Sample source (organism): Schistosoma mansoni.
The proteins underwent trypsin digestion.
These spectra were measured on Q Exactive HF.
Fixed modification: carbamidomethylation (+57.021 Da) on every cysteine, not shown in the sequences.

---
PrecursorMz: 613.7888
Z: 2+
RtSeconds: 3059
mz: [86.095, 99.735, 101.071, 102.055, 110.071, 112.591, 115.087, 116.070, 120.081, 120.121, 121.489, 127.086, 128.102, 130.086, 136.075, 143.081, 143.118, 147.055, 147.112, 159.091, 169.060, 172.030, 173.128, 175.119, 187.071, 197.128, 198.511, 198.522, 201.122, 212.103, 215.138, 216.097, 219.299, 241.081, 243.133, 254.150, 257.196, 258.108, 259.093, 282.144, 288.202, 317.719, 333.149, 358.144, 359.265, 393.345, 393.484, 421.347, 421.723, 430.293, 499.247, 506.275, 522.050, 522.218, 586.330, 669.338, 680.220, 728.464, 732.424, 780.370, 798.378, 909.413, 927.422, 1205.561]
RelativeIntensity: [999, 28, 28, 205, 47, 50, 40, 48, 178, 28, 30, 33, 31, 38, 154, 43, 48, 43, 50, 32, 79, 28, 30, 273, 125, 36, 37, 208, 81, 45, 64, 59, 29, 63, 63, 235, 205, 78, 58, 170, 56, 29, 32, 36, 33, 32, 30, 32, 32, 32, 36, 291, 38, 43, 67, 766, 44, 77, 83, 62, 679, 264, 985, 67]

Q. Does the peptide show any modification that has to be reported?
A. Nope.

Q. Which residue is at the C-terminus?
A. Residue: arginine (R).

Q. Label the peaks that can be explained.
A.
175.119,y_1
288.202,y_2
506.275,y_4
669.338,y_5
798.378,y_6
927.422,y_7
187.071,b_2
780.370,y_6-18
909.413,y_7-18
169.060,b_2-18
282.144,b_3-18
102.055,a_1
215.138,internal IE-28
241.081,internal EE-18
243.133,internal IE
259.093,internal EE
86.095,immonium L/I
136.075,immonium Y

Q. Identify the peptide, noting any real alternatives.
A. EGIEEYSMLR (very strong, 99%)

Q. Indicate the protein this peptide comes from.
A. Tetraspanin (Q86D97), residues 123 to 132.

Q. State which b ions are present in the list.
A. b2.

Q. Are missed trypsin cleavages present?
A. None.

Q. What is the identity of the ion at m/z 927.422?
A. m/z 927.422 is identified as y_7, representing the last 7 residues (EEYSMLR), charge 1+.